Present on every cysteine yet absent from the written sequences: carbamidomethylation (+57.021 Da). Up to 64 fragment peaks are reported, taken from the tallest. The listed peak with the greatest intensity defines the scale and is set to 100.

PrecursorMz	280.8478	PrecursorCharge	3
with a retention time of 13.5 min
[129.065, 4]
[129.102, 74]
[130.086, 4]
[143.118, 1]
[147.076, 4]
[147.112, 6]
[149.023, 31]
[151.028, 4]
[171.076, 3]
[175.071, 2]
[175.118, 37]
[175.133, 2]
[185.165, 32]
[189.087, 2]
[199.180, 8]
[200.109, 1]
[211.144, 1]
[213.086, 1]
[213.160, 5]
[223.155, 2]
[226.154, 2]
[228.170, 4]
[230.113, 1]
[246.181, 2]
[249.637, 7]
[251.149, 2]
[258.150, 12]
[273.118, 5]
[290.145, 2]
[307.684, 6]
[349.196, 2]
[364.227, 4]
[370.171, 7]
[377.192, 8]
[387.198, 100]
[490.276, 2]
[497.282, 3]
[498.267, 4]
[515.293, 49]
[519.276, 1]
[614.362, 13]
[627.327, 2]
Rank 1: ILVKPDR - 0.99
Modifications: none | Mass error: -1.6 ppm | Matched intensity: 65% | Cleavages seen: 6 of 6 | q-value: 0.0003 | Source protein: Large ribosomal subunit protein uL11m (MRPL11, Q9Y3B7) | Order not fixed by the main ion series: none
Peak identities:
| m/z | ion |
|---|---|
| 175.12 | y1 +R |
| 290.15 | y2 +D |
| 387.20 | y3 +P |
| 515.29 | y4 +K |
| 258.15 | y4^2+ |
| 614.36 | y5 +V |
| 307.68 | y5^2+ |
| 364.23 | y6^2+ +L |
| 273.12 | y2-NH3 |
| 370.17 | y3-NH3 |
| 497.28 | y4-H2O |
| 498.27 | y4-NH3 |
| 249.64 | y4-NH3^2+ |
| 199.18 | a2 |
| 185.17 | LV-CO internal |
| 213.09 | PD internal |
| 213.16 | LV internal |
| 226.15 | KP internal |
| 228.17 | VK internal |

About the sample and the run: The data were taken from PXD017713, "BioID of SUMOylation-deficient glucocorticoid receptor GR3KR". The origin of the sample is Homo sapiens. Conditions of this sample: strain: Flp-In 293 T-REx; material: cells; genotype: BirA*-GR3KR SUMOylation-deficient glucocorticoid receptor (K277,293,703R), tetracycline-inducible; treatment: dexamethasone; time: 6 h; extract: Strep-Tactin biotin pull-down. Proteins were digested with trypsin. Peptides were fragmented with HCD and the spectra were recorded on LTQ Orbitrap Elite.